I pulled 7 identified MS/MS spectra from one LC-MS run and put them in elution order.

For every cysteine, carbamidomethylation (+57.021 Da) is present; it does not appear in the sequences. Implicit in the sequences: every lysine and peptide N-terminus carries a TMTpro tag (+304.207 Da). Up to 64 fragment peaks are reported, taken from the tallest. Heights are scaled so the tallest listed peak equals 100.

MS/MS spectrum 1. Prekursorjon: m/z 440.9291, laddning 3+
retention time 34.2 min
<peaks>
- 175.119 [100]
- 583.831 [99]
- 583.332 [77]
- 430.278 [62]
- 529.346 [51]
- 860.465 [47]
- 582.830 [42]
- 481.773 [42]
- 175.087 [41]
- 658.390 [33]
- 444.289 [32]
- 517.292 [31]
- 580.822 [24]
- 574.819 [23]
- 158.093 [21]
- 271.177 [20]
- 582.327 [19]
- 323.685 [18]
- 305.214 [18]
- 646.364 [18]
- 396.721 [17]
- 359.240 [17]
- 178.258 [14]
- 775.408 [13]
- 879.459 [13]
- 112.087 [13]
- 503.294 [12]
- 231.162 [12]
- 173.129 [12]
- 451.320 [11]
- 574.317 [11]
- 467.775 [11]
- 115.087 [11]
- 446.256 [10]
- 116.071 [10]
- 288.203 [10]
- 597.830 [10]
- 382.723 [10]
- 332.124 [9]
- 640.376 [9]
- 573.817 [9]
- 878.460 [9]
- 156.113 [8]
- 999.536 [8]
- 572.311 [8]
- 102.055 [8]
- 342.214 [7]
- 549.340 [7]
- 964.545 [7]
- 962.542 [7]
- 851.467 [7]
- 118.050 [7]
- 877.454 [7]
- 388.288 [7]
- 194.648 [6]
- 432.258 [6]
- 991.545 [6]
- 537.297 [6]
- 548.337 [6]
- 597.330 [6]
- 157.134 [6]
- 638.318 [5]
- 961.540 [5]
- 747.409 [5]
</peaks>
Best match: RW[Oxidation]EVAALR
Confidence: 90%
Molecular formula: C53[13C]7H98N16[15N]2O15 | Calculated mass: 1319.7635 Da
Peak identities: 175.119 [y1] | 430.278 [y4] | 529.346 [y5] | 860.465 [y7] | 481.773 [b5++] | 658.390 [y6] | 517.292 [b6++] | 158.093 [y1-NH3] | 271.177 [y2-NH3] | 323.685 [b2-NH3++] | 305.214 [intact tag] | 646.364 [b2-NH3] | 396.721 [b3++] | 359.240 [y3] | 775.408 [b3-NH3] | 112.087 [Imm-R-NH3] | 231.162 [b1++] | 446.256 [b4++] | 288.203 [y2] | 332.124 [int(W[Oxidation]E)] | 640.376 [y6-H2O] | 102.055 [Imm-E] | 342.214 [y3-NH3] | 962.542 [b5]

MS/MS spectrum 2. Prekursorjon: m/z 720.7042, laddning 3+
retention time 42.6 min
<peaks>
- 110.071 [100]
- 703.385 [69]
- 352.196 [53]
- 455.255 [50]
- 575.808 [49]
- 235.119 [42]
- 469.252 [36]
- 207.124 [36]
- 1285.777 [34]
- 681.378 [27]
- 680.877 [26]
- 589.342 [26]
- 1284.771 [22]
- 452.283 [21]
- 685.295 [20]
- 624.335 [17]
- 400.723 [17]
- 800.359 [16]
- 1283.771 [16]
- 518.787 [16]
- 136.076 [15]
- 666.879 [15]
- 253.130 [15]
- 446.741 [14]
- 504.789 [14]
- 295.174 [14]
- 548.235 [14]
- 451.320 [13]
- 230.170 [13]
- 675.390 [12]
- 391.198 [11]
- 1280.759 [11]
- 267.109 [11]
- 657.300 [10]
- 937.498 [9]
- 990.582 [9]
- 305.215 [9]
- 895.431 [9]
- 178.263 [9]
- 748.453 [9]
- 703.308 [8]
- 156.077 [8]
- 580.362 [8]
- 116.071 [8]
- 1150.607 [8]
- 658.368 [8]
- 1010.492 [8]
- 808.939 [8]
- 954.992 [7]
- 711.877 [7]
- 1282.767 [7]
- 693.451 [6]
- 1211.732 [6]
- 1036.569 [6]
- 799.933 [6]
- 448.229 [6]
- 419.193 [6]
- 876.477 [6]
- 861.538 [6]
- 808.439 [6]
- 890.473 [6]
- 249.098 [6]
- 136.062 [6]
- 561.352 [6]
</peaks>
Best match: FHNPHVNPLPTGYEHP
Confidence: 99%
Molecular formula: C94[13C]7H143N25[15N]2O26 | Calculated mass: 2159.0873 Da
Peak identities: 110.071 [Imm-H] | 703.385 [b3] | 352.196 [b3++] | 575.808 [b7++] | 235.119 [y2-H2O] | 469.252 [b5++] | 681.378 [b9++ iso1] | 680.877 [b9++] | 589.342 [b2] | 452.283 [b1] | 685.295 [y6-H2O] | 624.335 [b8++] | 400.723 [b4++] | 800.359 [y7] | 518.787 [b6++] | 136.076 [Imm-Y] | 253.130 [y2] | 295.174 [b2++] | 548.235 [int(PTGYE)] | 675.390 [a3] | 267.109 [int(EH)] | 937.498 [b5] | 305.215 [intact tag] | 895.431 [y8-H2O] | 703.308 [y6] | 116.071 [y1] | 1150.607 [b7] | 658.368 [int(PHVNPL)] | 1010.492 [y9] | 808.939 [b12++ iso1] | 1036.569 [b6] | 448.229 [int(NPHV)] | 419.193 [int(PTGY)] | 808.439 [b12++] | 249.098 [int(EH-H2O)] | 561.352 [a2]

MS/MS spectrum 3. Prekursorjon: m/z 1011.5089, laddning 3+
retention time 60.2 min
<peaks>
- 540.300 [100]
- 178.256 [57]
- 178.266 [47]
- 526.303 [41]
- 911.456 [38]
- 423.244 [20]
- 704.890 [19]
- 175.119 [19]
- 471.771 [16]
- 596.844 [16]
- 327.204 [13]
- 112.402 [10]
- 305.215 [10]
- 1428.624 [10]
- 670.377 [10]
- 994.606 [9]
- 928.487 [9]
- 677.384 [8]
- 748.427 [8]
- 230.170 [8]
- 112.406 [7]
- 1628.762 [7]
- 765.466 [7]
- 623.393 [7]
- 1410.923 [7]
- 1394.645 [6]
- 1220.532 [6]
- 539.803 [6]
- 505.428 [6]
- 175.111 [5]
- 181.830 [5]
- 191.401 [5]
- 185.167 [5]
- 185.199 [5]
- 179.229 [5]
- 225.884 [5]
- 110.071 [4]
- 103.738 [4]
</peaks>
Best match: RSEAPPHIFSISDNAYQYM[Oxidation]LTDR via the M+1 peak
Confidence: 90%
Molecular formula: C127[13C]7H204N34[15N]2O42S | Calculated mass: 3030.4830 Da
Peak identities: 540.300 [b7++] | 423.244 [b5++] | 704.890 [b10-H2O++] | 175.119 [y1] | 471.771 [b6++] | 596.844 [b8++] | 305.215 [intact tag] | 670.377 [b9++] | 928.487 [b14++] | 748.427 [b4] | 1628.762 [y14-CH4SO] | 110.071 [Imm-H]

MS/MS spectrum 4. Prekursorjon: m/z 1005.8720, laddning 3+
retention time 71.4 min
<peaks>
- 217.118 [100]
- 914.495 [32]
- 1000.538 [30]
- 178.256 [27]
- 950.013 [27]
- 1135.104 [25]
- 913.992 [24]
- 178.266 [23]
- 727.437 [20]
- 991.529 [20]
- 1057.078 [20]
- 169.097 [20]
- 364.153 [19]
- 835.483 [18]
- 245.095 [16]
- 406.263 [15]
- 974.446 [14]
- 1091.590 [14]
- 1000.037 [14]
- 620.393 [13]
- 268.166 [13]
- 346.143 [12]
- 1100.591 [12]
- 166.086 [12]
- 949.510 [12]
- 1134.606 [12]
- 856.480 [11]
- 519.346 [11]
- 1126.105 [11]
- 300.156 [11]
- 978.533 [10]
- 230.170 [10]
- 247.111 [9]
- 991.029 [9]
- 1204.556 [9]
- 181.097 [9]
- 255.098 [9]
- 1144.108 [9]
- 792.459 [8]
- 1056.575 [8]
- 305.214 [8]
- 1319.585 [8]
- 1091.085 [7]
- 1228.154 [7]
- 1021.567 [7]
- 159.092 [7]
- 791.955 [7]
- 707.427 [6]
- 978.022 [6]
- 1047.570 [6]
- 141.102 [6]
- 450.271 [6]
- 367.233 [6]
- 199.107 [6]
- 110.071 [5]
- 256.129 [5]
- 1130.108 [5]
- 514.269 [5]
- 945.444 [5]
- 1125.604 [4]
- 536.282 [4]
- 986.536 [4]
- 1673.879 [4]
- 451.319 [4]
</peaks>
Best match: TITSQWKEEDATLSSPAVVM[Oxidation]PT
Confidence: 99%
Molecular formula: C120[13C]14H217N27[15N]4O44S | Calculated mass: 3014.5767 Da
Peak identities: 217.118 [y2] | 914.495 [b10++ iso1] | 1000.538 [b12++ iso1] | 950.013 [b11++ iso1] | 1135.104 [b15-NH3++] | 913.992 [b10++] | 727.437 [b7++] | 991.529 [b12-NH3++] | 169.097 [int(PA)] | 364.153 [y3] | 835.483 [b5] | 245.095 [int(M[Oxidation]P)] | 406.263 [b1] | 1091.590 [b14-H2O++ iso1] | 1000.037 [b12++] | 620.393 [b3] | 268.166 [int(PAV)] | 346.143 [y3-H2O] | 949.510 [b11++] | 1134.606 [b15-H2O++] | 856.480 [b9++] | 519.346 [b2] | 300.156 [y3-CH4SO] | 247.111 [int(VM[Oxidation])] | 991.029 [b12-H2O++] | 792.459 [b8++ iso1] | 1056.575 [b13++] | 305.214 [intact tag] | 1091.085 [b14-H2O++] | 1021.567 [b6] | 159.092 [Imm-W] | 791.955 [b8++] | 707.427 [b4] | 1047.570 [b13-H2O++] | 141.102 [int(PA-CO)] | 367.233 [int(PAVV)] | 199.107 [y2-H2O] | 256.129 [int(SPA)] | 514.269 [int(PAVVM[Oxidation])]

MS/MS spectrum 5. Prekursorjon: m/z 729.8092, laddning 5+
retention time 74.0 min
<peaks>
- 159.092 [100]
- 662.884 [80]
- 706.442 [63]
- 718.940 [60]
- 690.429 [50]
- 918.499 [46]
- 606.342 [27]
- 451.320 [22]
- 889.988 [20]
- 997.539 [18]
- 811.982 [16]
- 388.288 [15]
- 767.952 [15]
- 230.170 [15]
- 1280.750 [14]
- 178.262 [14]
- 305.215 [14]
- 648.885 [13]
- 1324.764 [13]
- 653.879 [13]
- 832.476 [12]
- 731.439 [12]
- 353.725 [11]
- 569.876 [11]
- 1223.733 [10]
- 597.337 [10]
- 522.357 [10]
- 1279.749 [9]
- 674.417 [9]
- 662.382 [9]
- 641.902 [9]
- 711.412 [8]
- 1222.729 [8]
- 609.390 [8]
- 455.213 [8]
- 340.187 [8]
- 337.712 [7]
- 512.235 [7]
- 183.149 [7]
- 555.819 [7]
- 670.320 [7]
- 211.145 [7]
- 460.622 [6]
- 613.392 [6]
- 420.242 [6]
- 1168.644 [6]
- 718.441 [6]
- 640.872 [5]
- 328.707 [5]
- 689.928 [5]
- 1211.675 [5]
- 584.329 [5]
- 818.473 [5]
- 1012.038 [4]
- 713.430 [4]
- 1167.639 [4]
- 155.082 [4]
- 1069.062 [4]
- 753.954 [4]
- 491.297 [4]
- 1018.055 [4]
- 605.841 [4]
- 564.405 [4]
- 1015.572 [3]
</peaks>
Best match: DKEETLPLEDGWWGPGSKPSAK via the M+1 peak
Confidence: 99%
Molecular formula: C141[13C]28H263N31[15N]8O48 | Calculated mass: 3643.0040 Da
Peak identities: 159.092 [Imm-W] | 662.884 [b6++] | 706.442 [y4] | 718.940 [y9++] | 690.429 [y8++] | 918.499 [b11++] | 606.342 [b5++] | 451.320 [y1] | 889.988 [b10++] | 811.982 [y10++] | 767.952 [b8++] | 305.215 [intact tag] | 1324.764 [b6] | 653.879 [b6-H2O++] | 832.476 [b9++] | 353.725 [y4++] | 569.876 [y5++] | 597.337 [b5-H2O++] | 522.357 [y2] | 674.417 [int(PGSK)] | 641.902 [y7++] | 711.412 [b7++] | 609.390 [y3] | 455.213 [int(PLED)] | 340.187 [int(PLE)] | 512.235 [int(PLEDG)] | 183.149 [int(LP-CO)] | 555.819 [b4++] | 211.145 [int(LP)] | 460.622 [y8+++] | 613.392 [y6++] | 420.242 [b1] | 1211.675 [b5] | 155.082 [int(GP)] | 491.297 [b3++]

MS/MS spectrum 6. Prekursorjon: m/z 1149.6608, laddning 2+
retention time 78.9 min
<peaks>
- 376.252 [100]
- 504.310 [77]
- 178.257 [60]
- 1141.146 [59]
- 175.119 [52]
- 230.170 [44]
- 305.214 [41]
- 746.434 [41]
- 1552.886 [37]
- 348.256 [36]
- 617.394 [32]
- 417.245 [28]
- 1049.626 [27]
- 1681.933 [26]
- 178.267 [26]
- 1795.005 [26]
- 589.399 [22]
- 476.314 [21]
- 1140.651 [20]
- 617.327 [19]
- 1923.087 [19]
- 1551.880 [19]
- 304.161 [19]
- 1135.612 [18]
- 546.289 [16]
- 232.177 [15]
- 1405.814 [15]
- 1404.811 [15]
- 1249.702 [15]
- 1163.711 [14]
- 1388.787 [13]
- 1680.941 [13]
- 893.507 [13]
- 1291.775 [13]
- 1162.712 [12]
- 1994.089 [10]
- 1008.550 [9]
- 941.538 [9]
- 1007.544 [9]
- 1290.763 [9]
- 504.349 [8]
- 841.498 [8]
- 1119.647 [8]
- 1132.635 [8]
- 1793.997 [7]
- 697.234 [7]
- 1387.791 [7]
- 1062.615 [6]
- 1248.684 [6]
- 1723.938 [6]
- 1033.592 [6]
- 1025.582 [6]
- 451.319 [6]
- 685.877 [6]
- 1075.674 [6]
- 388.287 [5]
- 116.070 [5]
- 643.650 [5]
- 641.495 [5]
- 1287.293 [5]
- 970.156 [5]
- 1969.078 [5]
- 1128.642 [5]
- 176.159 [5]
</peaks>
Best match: AQLEFNQIKAEIER via the M+1 peak
Confidence: 99%
Molecular formula: C90[13C]14H171N23[15N]4O30 | Calculated mass: 2296.3036 Da
Peak identities: 376.252 [b1] | 504.310 [b2] | 1141.146 [precursor-NH3++ iso1] | 175.119 [y1] | 305.214 [intact tag] | 746.434 [b4] | 1552.886 [y10 iso1] | 348.256 [a1] | 617.394 [b3] | 417.245 [y3] | 1049.626 [y6] | 1795.005 [y12 iso1] | 589.399 [a3] | 476.314 [a2] | 1140.651 [precursor-NH3++] | 617.327 [y5] | 1551.880 [y10] | 304.161 [y2] | 1135.612 [b7] | 546.289 [y4] | 1405.814 [y9 iso1] | 1404.811 [y9] | 1163.711 [y7 iso1] | 1388.787 [y9-NH3 iso1] | 893.507 [b5] | 1291.775 [y8 iso1] | 1162.712 [y7] | 1008.550 [b6 iso1] | 1007.544 [b6] | 1290.763 [y8] | 504.349 [int(KA)] | 1793.997 [y12] | 1387.791 [y9-NH3] | 1248.684 [b8]

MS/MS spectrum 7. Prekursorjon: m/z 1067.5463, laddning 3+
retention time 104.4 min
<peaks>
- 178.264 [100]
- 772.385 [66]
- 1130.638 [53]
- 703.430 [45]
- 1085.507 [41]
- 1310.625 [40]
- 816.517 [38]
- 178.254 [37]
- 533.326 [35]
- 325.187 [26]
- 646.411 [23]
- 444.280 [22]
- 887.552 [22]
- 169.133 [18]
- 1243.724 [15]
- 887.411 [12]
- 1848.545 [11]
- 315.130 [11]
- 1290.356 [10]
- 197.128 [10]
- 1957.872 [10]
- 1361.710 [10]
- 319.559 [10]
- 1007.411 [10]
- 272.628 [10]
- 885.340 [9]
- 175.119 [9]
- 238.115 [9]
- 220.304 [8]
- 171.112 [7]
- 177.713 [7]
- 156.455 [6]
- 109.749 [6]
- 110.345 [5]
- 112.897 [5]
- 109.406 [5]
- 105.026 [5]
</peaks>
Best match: LDIGLAAGDIPVQYCPQPTN[Deamidated]GMVYFR
Confidence: 90%
Molecular formula: C138[13C]7H223N33[15N]2O42S2 | Calculated mass: 3199.6007 Da
Peak identities: 772.385 [y6] | 1130.638 [b9] | 703.430 [b4] | 1085.507 [y9] | 1310.625 [y11] | 816.517 [b5] | 533.326 [b2] | 325.187 [int(PVQ)] | 646.411 [b3] | 887.552 [b6] | 169.133 [int(PV-CO)] | 1243.724 [b10] | 887.411 [y7] | 315.130 [int(AAGD)] | 197.128 [int(PV)] | 175.119 [y1] | 171.112 [int(IG)]

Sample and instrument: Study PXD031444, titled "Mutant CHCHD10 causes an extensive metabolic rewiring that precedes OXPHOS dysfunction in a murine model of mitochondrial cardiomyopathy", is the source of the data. Source organism: Mus musculus. Sample details: material: heart. The protein sample was treated with trypsin for digestion. MS/MS on Orbitrap Fusion Lumos, fragmentation by HCD.